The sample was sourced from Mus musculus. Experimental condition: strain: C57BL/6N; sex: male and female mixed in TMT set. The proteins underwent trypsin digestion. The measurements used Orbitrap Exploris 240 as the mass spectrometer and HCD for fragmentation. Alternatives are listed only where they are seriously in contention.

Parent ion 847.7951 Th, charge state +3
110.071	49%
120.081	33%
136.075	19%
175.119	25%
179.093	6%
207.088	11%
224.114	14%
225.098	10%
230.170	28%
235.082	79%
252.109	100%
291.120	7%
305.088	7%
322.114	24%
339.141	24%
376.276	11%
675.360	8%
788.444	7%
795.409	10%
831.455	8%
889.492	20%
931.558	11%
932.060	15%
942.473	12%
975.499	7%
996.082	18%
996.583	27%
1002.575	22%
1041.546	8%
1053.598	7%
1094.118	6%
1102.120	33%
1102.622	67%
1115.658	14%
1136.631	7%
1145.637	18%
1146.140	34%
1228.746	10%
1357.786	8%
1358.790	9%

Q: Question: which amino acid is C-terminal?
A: Arginine (R)

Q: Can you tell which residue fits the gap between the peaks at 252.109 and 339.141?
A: Delta = 87.032; match: serine (S) (residue mass 87.032).

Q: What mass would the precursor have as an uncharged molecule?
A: Mass (neutral) 2540.363 Da, computed as (m/z − 1.00728) × 3.

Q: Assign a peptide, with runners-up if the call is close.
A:
1. NHSPDEFK(+229.16)ELILTLC(+57.02)NLIR (0.99)

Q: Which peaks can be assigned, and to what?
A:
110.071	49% imm. H
120.081	33% imm. F
136.075	19% ?
175.119	25% y(1)
179.093	6% ?
207.088	11% internal-HS-H2O
224.114	14% a(2)
225.098	10% internal-HS
230.170	28% whole tag
235.082	79% b(2)-NH3
252.109	100% b(2)
291.120	7% ?
305.088	7% ?
322.114	24% b(3)-NH3
339.141	24% b(3)
376.276	11% ?
675.360	8% y(5)
788.444	7% y(6)
795.409	10% ?
831.455	8% ?
889.492	20% y(7)
931.558	11% y(13)++
932.060	15% y(13)++ isotope
942.473	12% ?
975.499	7% internal-PDEFK(+229.16)E
996.082	18% y(14)++
996.583	27% y(14)++ isotope
1002.575	22% y(8)
1041.546	8% ?
1053.598	7% y(15)++
1094.118	6% ?
1102.120	33% y(16)++
1102.622	67% y(16)++ isotope
1115.658	14% y(9)
1136.631	7% y(17)-H2O++
1145.637	18% y(17)++
1146.140	34% y(17)++ isotope
1228.746	10% y(10)
1357.786	8% y(11)
1358.790	9% y(11) isotope

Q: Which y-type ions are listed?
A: y1, y5, y6, y7, y8, y9, y10, y11, y13, y14, y15, y16 and y17.